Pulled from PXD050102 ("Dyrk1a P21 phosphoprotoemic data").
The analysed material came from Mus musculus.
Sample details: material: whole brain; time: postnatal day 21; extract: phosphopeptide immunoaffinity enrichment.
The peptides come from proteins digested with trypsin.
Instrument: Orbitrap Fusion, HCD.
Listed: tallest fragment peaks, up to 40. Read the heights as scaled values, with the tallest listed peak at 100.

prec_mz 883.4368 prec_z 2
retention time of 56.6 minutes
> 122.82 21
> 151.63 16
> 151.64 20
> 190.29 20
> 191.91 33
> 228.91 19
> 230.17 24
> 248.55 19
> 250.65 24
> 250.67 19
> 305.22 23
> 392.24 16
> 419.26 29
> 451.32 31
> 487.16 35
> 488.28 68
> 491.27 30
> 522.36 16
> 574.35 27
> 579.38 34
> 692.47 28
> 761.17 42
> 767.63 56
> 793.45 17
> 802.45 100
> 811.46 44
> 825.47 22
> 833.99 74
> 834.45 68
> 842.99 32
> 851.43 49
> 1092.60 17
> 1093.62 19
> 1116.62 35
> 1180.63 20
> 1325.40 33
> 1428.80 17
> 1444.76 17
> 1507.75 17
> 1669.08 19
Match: (tmtpro)-NS(ph)PM(ox)EDLGAK(tmtpro) (99%)
Modified residues: a TMTpro tag on the N-terminus, phosphorylation on S2, oxidation on M4 and a TMTpro tag on K10
Mass error: -1.4 ppm
Intensity explained: 28%
Backbone bonds with an ion: 6 of 9
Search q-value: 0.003
Organism: Mus musculus
Stretches of unproven order: P3-D6
Identified fragments:
* 305.22 = tag ion
* 419.26 = b1
* 451.32 = y1
* 488.28 = b2-H3PO4
* 522.36 = y2
* 579.38 = y3
* 692.47 = y4
* 834.45 = precursor-H3PO4++
* 1116.62 = y8-CH4SO
* 1180.63 = y8